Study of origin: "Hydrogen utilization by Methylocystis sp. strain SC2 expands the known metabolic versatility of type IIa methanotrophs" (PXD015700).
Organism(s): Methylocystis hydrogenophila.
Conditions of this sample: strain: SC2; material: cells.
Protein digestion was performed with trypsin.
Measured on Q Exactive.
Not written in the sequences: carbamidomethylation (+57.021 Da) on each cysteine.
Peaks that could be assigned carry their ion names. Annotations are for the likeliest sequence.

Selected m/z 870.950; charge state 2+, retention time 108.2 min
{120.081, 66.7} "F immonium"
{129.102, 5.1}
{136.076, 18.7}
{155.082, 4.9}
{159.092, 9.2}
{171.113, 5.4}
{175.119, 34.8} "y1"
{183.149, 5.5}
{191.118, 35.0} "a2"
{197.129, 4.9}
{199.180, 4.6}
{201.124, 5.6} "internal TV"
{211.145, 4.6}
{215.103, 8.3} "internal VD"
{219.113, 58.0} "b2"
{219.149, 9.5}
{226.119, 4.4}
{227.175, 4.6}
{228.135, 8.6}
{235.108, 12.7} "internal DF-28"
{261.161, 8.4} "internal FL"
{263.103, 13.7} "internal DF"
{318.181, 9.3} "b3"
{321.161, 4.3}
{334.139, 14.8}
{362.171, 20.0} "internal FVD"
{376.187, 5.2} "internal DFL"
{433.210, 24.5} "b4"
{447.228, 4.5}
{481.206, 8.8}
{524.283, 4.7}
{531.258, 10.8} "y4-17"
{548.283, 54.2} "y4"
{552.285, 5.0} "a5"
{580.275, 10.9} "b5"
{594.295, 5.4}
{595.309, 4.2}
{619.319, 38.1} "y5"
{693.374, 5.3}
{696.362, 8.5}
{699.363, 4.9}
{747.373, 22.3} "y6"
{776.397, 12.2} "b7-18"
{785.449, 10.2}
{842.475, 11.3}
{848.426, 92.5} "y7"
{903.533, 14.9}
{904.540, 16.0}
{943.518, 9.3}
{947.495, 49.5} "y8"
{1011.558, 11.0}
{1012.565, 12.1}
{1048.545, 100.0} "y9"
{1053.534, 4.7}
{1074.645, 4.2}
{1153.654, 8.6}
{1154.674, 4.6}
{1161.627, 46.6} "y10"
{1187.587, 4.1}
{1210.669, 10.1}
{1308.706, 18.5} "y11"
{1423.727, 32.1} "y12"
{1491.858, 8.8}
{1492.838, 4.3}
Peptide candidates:
* AFVDFLTVTQAPFER	very high
Modified residues: none
Bond coverage: 11 of 14
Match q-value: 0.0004
Neutral mass: 1739.885 Da
Stretches of unproven order: A1-F2, P12-E14